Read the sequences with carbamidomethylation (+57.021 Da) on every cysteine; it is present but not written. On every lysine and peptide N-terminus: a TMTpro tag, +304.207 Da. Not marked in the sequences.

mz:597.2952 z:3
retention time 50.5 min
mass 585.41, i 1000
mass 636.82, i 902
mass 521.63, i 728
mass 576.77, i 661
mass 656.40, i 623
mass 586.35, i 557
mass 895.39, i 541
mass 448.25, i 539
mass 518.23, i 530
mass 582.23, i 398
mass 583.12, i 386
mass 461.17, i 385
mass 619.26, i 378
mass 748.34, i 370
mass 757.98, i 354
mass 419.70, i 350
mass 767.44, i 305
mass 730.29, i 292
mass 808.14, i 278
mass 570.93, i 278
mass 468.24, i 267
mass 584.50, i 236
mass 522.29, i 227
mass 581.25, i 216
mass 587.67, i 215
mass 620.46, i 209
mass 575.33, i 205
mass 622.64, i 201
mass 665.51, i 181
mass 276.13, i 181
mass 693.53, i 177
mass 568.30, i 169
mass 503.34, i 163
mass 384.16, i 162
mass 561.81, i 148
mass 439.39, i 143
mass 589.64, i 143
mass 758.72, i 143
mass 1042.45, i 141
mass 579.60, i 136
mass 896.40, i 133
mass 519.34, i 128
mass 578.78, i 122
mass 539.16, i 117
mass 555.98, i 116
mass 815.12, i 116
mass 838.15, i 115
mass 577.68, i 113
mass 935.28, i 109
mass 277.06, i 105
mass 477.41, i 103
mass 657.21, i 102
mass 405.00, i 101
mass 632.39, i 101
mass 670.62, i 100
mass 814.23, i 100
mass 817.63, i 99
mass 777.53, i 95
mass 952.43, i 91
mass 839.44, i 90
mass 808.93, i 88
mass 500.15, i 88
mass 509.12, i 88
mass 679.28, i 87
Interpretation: GEFEAGFETGGQTR (firm, 99%)
Formula: C71[13C]7H117N19[15N]2O27; Monoisotopic mass: 1788.8603 Da; Precursor mass error: +1.9 ppm; Explained intensity: 44%; Bond coverage: 9 of 13; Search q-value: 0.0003; Protein's organism: Mus musculus
Identified fragments:
276.13  y2
461.17  y4
518.23  y5
619.26  y6
748.34  y7
448.25  y8++
952.43  y9
576.77  y11++
767.44  b4
1042.45  b7
521.63  b7++
636.82  b9++
665.51  b10++
757.98  b12++
656.40  b10-H2O++
895.39  y8 or b6
519.34  y5 isotope

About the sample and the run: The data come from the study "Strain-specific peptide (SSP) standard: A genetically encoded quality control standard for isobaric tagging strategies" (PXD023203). Source species: Mus musculus. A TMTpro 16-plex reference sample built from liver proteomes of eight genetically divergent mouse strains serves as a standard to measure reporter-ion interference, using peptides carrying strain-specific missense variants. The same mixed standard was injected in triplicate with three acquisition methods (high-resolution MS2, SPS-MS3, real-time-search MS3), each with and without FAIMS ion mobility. Recorded for this sample: material: liver; mixed channels: liver from 8 mouse strains (129S1/SvImJ, A/J, C57BL/6J, CAST/EiJ, NOD/ShiLtJ, NZO/HlLtJ, PWK/PhJ, WSB/EiJ). Protease: trypsin. The fragmentation method was CID, and the measurements were made on Orbitrap Eclipse. Expect fragment mass errors of up to 0.5 m/z.